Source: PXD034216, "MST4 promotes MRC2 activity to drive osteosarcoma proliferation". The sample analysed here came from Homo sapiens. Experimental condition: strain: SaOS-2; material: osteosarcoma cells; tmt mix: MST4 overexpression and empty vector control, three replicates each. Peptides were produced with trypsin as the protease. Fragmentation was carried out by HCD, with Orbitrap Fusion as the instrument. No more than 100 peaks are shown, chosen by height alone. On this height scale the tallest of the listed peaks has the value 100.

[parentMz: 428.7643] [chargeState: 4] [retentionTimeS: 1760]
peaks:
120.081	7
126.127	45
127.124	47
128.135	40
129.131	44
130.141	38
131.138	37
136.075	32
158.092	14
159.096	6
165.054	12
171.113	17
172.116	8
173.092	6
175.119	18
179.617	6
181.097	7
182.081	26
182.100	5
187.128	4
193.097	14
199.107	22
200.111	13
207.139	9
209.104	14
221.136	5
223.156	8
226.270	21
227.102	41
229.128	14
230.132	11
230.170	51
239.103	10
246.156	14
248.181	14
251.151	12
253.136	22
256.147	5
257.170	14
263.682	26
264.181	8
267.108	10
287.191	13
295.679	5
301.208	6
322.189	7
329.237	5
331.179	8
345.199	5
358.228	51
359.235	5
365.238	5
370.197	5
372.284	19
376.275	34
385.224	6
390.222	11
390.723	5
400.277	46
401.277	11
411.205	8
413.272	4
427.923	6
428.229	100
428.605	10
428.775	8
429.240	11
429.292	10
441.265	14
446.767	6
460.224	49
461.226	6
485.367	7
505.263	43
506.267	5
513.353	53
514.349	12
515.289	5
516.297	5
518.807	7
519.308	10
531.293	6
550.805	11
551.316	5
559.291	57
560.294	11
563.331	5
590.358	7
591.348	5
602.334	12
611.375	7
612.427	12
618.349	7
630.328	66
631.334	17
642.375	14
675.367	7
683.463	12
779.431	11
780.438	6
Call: (+229.16)-GLLVAHLHEHK(+229.16) (prob. 0.99)
PTMs: a TMT 6/10/11-plex tag on the N-terminus and a TMT 6/10/11-plex tag on K11; Theoretical neutral mass: 1711.0299 Da; Precursor mass error: -1.1 ppm; Intensity explained: 36%; Bonds covered: 10 of 10; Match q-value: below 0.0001; From protein: Phosphoinositide 3-kinase regulatory subunit 4 (PIK3R4, Q99570); Residues the ladder does not order: none
Ion assignments: 513.353 [b3], 230.170 [cleaved tag], 127.124 [reporter ion], 400.277 [b2], 126.127 [reporter ion], 129.131 [reporter ion], 128.135 [reporter ion], 130.141 [reporter ion], 131.138 [reporter ion], 376.275 [y1], 372.284 [a2], 257.170 [y2(2+)], 642.375 [y3], 287.191 [b1], 612.427 [b4], 683.463 [b5], 390.222 [y4(2+)], 401.277 [b2 iso1], 779.431 [y4], 550.805 [y7(2+)], 485.367 [a3], 322.189 [int. AHL], 446.767 [y5(2+)], 780.438 [y4 iso1], 515.289 [y6(2+)], 390.723 [y4(2+) iso1], 591.348 [b9-18(2+)]